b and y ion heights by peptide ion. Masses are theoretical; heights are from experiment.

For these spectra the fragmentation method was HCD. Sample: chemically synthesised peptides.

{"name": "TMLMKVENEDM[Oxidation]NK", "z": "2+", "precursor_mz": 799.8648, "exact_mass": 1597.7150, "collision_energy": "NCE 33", "msms": [[147.1128, 10, "y_1"], [233.0954, 100, "b_2"], [261.1557, 15, "y_2"], [346.1795, 74, "b_3"], [408.1911, 17, "y_3"], [477.2200, 7, "b_4"], [523.2181, 7, "y_4"], [561.7584, 15, "y_9++"], [627.2787, 12, "y_10++"], [683.8207, 7, "y_11++"], [704.3834, 18, "b_6"], [766.3036, 20, "y_6"], [833.4260, 9, "b_7"], [895.3462, 24, "y_7"], [994.4146, 39, "y_8"], [1122.5095, 21, "y_9"], [1191.5385, 7, "b_10"], [1253.5500, 15, "y_10"], [1366.6342, 6, "y_11"]]}

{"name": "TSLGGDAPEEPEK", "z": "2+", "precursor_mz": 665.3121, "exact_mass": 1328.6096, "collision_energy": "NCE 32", "msms": [[147.1128, 9, "y_1"], [189.0870, 56, "b_2"], [276.1554, 6, "y_2"], [302.1711, 4, "b_3"], [359.1925, 6, "b_4"], [364.6767, 6, "y_6++"], [373.2082, 100, "y_3"], [400.1953, 2, "y_7++"], [502.2508, 18, "y_4"], [531.2409, 4, "b_6"], [571.2722, 7, "y_11++"], [602.2780, 2, "b_7"], [631.2933, 4, "y_5"], [728.3461, 74, "y_6"], [799.3832, 40, "y_7"], [914.4102, 12, "y_8"], [971.4316, 29, "y_9"], [1028.4531, 97, "y_10"], [1141.5371, 16, "y_11"], [1228.5692, 2, "y_12"]]}

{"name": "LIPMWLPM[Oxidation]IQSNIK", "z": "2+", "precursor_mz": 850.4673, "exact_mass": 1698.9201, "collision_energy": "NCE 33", "msms": [[147.1128, 4, "y_1"], [227.1754, 9, "b_2"], [260.1969, 2, "y_2"], [324.2282, 3, "b_3"], [374.2398, 2, "y_3"], [455.2686, 1, "b_4"], [461.2718, 10, "y_4"], [473.7549, 17, "y_8++"], [530.2970, 2, "y_9++"], [589.3304, 9, "y_5"], [641.3480, 8, "b_5"], [702.4145, 6, "y_6"], [737.3832, 12, "y_12++"], [754.4320, 2, "b_6"], [849.4499, 4, "y_7"], [851.4848, 5, "b_7"], [946.5026, 100, "y_8"], [1059.5867, 20, "y_9"], [1245.6660, 16, "y_10"], [1376.7065, 4, "y_11"], [1473.7593, 5, "y_12"]]}

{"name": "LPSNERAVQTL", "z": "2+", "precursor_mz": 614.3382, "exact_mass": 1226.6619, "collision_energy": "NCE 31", "msms": [[132.1019, 18, "y_1"], [211.1441, 17, "b_2"], [233.1496, 49, "y_2"], [298.1761, 5, "b_3"], [361.2082, 6, "y_3"], [384.7036, 3, "b_7++"], [434.2378, 6, "b_8++"], [498.2671, 26, "b_9++"], [548.7909, 35, "b_10++"], [557.7962, 100, "y_10++"], [687.4148, 8, "y_6"], [697.3628, 6, "b_6"], [768.3999, 7, "b_7"], [816.4574, 9, "y_7"], [867.4683, 31, "b_8"], [930.5003, 22, "y_8"], [995.5269, 37, "b_9"], [1017.5323, 100, "y_9"], [1096.5746, 7, "b_10"], [1114.5851, 43, "y_10"]]}

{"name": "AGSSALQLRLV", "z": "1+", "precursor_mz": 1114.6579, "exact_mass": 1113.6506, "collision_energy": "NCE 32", "msms": [[374.1670, 25, "b_5"], [387.2714, 18, "y_3"], [487.2511, 33, "b_6"], [500.3555, 17, "y_4"], [615.3097, 41, "b_7"], [628.4141, 13, "y_5"], [728.3937, 32, "b_8"], [741.4981, 8, "y_6"], [812.5353, 11, "y_7"], [884.4948, 100, "b_9"], [899.5673, 13, "y_8"], [997.5789, 31, "b_10"]]}

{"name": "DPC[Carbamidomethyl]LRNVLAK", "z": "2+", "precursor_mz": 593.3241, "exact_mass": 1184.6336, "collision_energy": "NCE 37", "msms": [[147.1128, 62, "y_1"], [213.0870, 5, "b_2"], [218.1499, 63, "y_2"], [321.6550, 3, "b_5++"], [331.2340, 13, "y_3"], [373.1176, 8, "b_3"], [378.6765, 19, "b_6++"], [428.2107, 20, "b_7++"], [430.3024, 1, "y_4"], [484.7527, 5, "b_8++"], [486.2017, 1, "b_4"], [487.2842, 5, "y_8++"], [520.2713, 2, "b_9++"], [535.8106, 100, "y_9++"], [544.3453, 1, "y_5"], [642.3028, 8, "b_5"], [700.4464, 6, "y_6"], [756.3458, 25, "b_6"], [813.5305, 11, "y_7"], [855.4141, 33, "b_7"], [968.4982, 16, "b_8"], [973.5612, 14, "y_8"], [1039.5353, 10, "b_9"]]}

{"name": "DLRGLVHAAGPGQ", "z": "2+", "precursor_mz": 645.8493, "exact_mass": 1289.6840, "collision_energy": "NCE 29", "msms": [[147.0764, 23, "y_1"], [204.0979, 12, "y_2"], [229.1183, 1, "b_2"], [301.1506, 100, "y_3"], [358.1721, 95, "y_4"], [385.2194, 7, "b_3"], [396.2298, 28, "b_7++"], [429.2092, 38, "y_5"], [431.7483, 28, "b_8++"], [442.2408, 2, "b_4"], [467.2669, 24, "b_9++"], [495.7776, 45, "b_10++"], [500.2463, 29, "y_6"], [531.7938, 5, "y_11++"], [544.3040, 8, "b_11++"], [555.3250, 11, "b_5"], [572.8147, 48, "b_12++"], [588.3358, 78, "y_12++"], [654.3933, 41, "b_6"], [736.3737, 6, "y_8"], [791.4523, 35, "b_7"], [862.4894, 32, "b_8"], [933.5265, 48, "b_9"], [990.5479, 37, "b_10"], [1144.6222, 2, "b_12"]]}

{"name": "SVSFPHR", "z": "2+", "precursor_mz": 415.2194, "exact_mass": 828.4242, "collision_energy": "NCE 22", "msms": [[175.1190, 3, "y_1"], [187.1077, 29, "b_2"], [274.1397, 8, "b_3"], [278.6532, 2, "y_4++"], [312.1779, 1, "y_2"], [322.1692, 12, "y_5++"], [371.7034, 3, "y_6++"], [409.2306, 35, "y_3"], [556.2991, 11, "y_4"], [643.3311, 100, "y_5"]]}

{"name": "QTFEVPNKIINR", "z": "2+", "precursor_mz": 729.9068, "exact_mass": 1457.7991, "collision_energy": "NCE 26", "msms": [[175.1190, 2, "y_1"], [230.1135, 8, "b_2"], [289.1619, 2, "y_2"], [377.1819, 3, "b_3"], [402.2459, 5, "y_3"], [427.7640, 5, "y_7++"], [477.2982, 7, "y_8++"], [506.2245, 14, "b_4"], [515.3300, 6, "y_4"], [605.2930, 10, "b_5"], [615.3537, 14, "y_10++"], [643.4250, 2, "y_5"], [665.8775, 11, "y_11++"], [757.4679, 3, "y_6"], [854.5207, 100, "y_7"], [953.5891, 17, "y_8"], [1057.5676, 2, "b_9"], [1082.6317, 10, "y_9"], [1170.6517, 1, "b_10"], [1229.7001, 14, "y_10"], [1284.6947, 1, "b_11"]]}

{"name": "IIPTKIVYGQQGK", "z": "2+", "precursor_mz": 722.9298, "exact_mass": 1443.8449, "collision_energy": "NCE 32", "msms": [[147.1128, 2, "y_1"], [204.1343, 6, "y_2"], [227.1754, 10, "b_2"], [332.1928, 6, "y_3"], [460.2514, 1, "y_4"], [510.7955, 18, "y_9++"], [517.2729, 17, "y_5"], [561.3193, 10, "y_10++"], [609.8457, 100, "y_11++"], [666.3877, 6, "y_12++"], [680.3362, 31, "y_6"], [779.4046, 41, "y_7"], [892.4887, 34, "y_8"], [1020.5837, 13, "y_9"], [1121.6313, 12, "y_10"], [1218.6841, 44, "y_11"]]}

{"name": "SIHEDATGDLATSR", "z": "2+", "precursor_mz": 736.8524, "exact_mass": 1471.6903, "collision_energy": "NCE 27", "msms": [[175.1190, 5, "y_1"], [338.1823, 29, "b_3"], [467.2249, 11, "b_4"], [547.3198, 12, "y_5"], [582.2518, 11, "b_5"], [636.7944, 100, "y_12++"], [653.2889, 7, "b_6"], [719.3682, 17, "y_7"], [820.4159, 14, "y_8"], [891.4531, 14, "y_9"], [1006.4800, 26, "y_10"], [1039.4691, 4, "b_10"], [1135.5226, 32, "y_11"], [1272.5815, 4, "y_12"]]}

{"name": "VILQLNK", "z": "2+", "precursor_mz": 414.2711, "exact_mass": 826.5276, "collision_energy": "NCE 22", "msms": [[147.1128, 1, "y_1"], [213.1598, 33, "b_2"], [261.1557, 4, "y_2"], [308.1949, 4, "y_5++"], [326.2438, 2, "b_3"], [364.7369, 2, "y_6++"], [374.2398, 6, "y_3"], [454.3024, 1, "b_4"], [502.2984, 9, "y_4"], [615.3824, 100, "y_5"], [728.4665, 12, "y_6"]]}

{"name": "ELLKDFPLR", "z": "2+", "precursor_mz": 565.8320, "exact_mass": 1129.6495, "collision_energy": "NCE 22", "msms": [[175.1190, 19, "y_1"], [243.1339, 52, "b_2"], [356.2180, 17, "b_3"], [385.2558, 17, "y_3"], [388.2267, 21, "y_6++"], [444.7687, 93, "y_7++"], [484.3130, 7, "b_4"], [501.3108, 39, "y_8++"], [532.3242, 100, "y_4"], [599.3399, 71, "b_5"], [647.3511, 81, "y_5"], [746.4083, 10, "b_6"], [775.4461, 63, "y_6"], [888.5302, 37, "y_7"], [956.5452, 9, "b_8"]]}

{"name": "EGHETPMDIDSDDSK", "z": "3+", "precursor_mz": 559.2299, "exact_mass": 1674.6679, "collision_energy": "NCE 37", "msms": [[147.1128, 26, "y_1"], [234.1448, 54, "y_2"], [324.1302, 21, "b_3"], [326.1403, 19, "b_6++"], [349.1718, 26, "y_3"], [391.6605, 2, "b_7++"], [449.1740, 3, "b_8++"], [453.1729, 21, "b_4"], [464.1987, 16, "y_4"], [551.2308, 49, "y_5"], [554.2205, 55, "b_5"], [651.2733, 8, "b_6"], [666.2577, 100, "y_6"], [779.3417, 21, "y_7"], [782.3138, 5, "b_7"], [894.3687, 28, "y_8"], [897.3407, 27, "b_8"]]}